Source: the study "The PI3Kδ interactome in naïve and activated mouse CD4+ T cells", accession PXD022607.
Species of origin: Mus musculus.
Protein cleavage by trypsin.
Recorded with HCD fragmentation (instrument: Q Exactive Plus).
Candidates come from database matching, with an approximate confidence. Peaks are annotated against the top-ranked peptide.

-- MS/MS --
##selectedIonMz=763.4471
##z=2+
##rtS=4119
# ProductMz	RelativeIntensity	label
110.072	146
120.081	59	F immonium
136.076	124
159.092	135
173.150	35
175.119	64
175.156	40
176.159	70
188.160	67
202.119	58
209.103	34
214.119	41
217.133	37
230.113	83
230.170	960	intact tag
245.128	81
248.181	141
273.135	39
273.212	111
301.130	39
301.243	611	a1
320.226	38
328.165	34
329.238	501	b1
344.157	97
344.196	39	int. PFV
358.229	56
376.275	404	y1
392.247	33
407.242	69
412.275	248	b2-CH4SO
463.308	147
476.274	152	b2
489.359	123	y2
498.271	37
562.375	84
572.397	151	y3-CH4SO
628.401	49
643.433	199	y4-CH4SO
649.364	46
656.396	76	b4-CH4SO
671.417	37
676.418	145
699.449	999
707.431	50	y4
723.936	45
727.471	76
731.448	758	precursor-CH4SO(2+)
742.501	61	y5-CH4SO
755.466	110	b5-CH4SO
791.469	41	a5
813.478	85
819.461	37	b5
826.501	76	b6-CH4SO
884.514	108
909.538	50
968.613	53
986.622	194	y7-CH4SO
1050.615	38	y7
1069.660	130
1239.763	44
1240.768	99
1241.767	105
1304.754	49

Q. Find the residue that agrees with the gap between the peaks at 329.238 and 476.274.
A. The spacing of 147.036 matches methionine (M) with oxidation, whose residue mass is 147.035.

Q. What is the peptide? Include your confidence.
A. [TMT6plex]-VM[Oxidation]PFVAM[Oxidation]IK[TMT6plex], confident, 99%